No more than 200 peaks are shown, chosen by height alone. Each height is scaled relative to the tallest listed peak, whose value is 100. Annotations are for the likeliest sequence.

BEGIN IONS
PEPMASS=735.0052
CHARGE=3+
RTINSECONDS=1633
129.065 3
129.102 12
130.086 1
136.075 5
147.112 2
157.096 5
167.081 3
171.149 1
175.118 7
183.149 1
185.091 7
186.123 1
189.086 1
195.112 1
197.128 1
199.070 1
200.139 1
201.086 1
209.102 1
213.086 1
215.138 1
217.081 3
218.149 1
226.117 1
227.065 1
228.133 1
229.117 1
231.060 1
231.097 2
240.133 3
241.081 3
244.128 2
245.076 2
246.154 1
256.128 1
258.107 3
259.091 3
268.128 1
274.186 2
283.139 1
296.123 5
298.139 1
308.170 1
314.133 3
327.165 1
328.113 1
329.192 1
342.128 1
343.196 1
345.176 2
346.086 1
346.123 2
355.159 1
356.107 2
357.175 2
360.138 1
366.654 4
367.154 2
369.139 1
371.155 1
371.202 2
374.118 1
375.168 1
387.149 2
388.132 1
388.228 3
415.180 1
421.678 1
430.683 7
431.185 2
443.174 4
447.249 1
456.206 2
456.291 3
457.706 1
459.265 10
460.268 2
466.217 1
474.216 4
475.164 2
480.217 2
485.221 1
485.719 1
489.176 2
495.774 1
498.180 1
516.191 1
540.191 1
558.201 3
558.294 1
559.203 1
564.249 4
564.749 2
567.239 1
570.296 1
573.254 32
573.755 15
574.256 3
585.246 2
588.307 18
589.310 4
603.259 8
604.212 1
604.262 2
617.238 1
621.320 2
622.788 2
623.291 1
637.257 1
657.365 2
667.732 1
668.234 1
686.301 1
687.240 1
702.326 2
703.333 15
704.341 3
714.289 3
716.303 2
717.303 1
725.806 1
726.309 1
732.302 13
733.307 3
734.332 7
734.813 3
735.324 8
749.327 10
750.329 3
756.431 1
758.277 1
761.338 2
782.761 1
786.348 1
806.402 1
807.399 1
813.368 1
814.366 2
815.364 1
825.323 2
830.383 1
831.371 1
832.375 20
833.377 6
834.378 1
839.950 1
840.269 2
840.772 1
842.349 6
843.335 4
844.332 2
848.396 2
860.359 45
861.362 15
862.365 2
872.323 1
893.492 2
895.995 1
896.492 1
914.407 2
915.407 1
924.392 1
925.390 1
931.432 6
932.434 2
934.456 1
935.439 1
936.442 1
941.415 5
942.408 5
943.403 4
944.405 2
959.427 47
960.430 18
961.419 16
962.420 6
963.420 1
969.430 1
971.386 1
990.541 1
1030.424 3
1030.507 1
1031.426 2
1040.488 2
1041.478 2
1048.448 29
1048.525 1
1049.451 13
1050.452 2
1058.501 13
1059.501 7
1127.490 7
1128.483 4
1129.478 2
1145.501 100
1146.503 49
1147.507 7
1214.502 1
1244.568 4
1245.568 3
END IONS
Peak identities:
157.096,PS-CO internal
167.081,PS-H2O internal
175.118,y1+
185.091,PS internal
189.086,DT-CO internal
197.128,VP internal
199.070,DT-H2O internal
200.139,QV-CO internal
201.086,EA internal
213.086,TE-H2O internal
217.081,DT internal
226.117,b2-H2O+
227.065,ED-H2O internal
228.133,QV internal
231.097,TE internal
241.081,EE-H2O internal
244.128,b2+
245.076,ED internal
258.107,EQ internal
259.091,EE internal
274.186,y2+
296.123,PSE-H2O internal
314.133,PSE internal
327.165,b3-H2O+
328.113,DTE-H2O internal
342.128,TEE-H2O internal
345.176,b3+
346.123,DTE internal
356.107,EED-H2O internal
357.175,EQV internal
360.138,TEE internal
366.654,b6++
367.154,b6++ M+1
369.139,EEQ-H2O internal
371.202,y3-NH3+
374.118,EED internal
387.149,EEQ internal
388.132,EEE internal
388.228,y3+
421.678,b7-H2O++
430.683,b7++
431.185,b7++ M+1
443.174,PSEE internal
456.206,b4-H2O+
459.265,y4+
460.268,y4+ M+1
474.216,b4+
475.164,DTEE internal
480.217,b8++
516.191,EEEQ internal
558.201,PSEED internal
559.203,PSEED internal M+1
564.249,y10-H2O++
564.749,y10-H2O++ M+1
570.296,y5-H2O+
573.254,y10++
573.755,y10++ M+1
574.256,y10++ M+2
585.246,b5-H2O+
588.307,y5+
589.310,y5+ M+1
603.259,b5+
604.262,b5+ M+1
622.788,y11++
623.291,y11++ M+1
687.240,PSEEDE internal
703.333,y6+
704.341,y6+ M+1
714.289,b6-H2O+
732.302,b6+
733.307,b6+ M+1
814.366,y7-H2O+
815.364,y7-H2O+ M+1
832.375,y7+
833.377,y7+ M+1
834.378,y7+ M+2
842.349,b7-H2O+
843.335,b7-NH3+
844.332,b7-NH3+ M+1
860.359,b7+
861.362,b7+ M+1
862.365,b7+ M+2
931.432,a8+
932.434,a8+ M+1
941.415,b8-H2O+
959.427,b8+
960.430,b8+ M+1
961.419,y8+
962.420,y8+ M+1
963.420,y8+ M+2
1040.488,b9-H2O+
1041.478,b9-NH3+
1048.448,y9+
1049.451,y9+ M+1
1050.452,y9+ M+2
1058.501,b9+
1059.501,b9+ M+1
1127.490,y10-H2O+
1145.501,y10+
1146.503,y10+ M+1
1147.507,y10+ M+2
1244.568,y11+
1245.568,y11+ M+1
What it could be: {"KDTEEEQVVPSEEDEANVR": "99%"}
Modified residues: none; Formula: C89H143N25O40; Mass error: +0.6 ppm; Share of listed intensity explained: 80%; Bond coverage: 17 of 18; Source protein: Serine/threonine/tyrosine-interacting-like protein 2 (STYXL2, Q5VZP5); Location: 5-23; Measured neutral mass: 2201.994 Da

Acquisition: The analysed material came from Homo sapiens. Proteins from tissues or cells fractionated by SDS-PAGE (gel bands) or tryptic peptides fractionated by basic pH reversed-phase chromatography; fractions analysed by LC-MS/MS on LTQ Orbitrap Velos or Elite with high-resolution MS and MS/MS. The sample: clinical group: histologically normal; time: fetal; material: heart; extract: basic reversed-phase peptide fractionation; method: basic reversed-phase fractionation, LTQ Orbitrap Elite; fraction: 19. The protease used was trypsin. Peptide fragmentation: HCD.